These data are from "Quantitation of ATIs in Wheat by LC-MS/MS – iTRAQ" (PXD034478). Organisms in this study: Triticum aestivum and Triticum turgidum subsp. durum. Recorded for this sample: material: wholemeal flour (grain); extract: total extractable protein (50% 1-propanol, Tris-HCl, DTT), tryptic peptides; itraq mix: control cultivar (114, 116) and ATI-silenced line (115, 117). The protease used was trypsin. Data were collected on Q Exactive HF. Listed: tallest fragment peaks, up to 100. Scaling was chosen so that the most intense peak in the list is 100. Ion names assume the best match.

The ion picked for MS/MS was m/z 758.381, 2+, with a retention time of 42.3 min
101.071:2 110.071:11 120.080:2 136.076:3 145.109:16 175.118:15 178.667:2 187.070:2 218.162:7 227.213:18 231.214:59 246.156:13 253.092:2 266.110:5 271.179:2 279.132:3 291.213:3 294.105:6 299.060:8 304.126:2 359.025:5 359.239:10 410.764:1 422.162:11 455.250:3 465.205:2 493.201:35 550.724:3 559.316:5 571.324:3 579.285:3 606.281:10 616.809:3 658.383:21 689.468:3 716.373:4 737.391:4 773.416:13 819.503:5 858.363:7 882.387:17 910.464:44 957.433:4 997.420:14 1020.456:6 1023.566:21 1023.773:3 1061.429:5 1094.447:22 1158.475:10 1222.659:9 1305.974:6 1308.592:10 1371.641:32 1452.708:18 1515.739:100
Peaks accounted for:
* 101.07 = imm Q
* 110.07 = imm H
* 145.11 = tag ion
* 175.12 = y1+
* 266.11 = a1+
* 271.18 = y2-NH3+
* 294.11 = b1+
* 359.24 = y3+
* 422.16 = b2+
* 465.21 = a3+
* 493.20 = b3+
* 559.32 = y5+
* 606.28 = b4+
* 658.38 = y6+
* 773.42 = y7+
* 858.36 = b6+
* 910.46 = y8+
* 957.43 = b7+
* 1023.57 = y9+
* 1222.66 = y11+
* 1515.74 = p+
Call: (itraq4)-C(mmts)QAIHN(deam)VAEAIR
Est. probability: 99%
Bonds covered: 9 of 11; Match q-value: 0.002; Neutral mass: 1514.747 Da; Order not fixed by the main ion series: A8-E9, A10-I11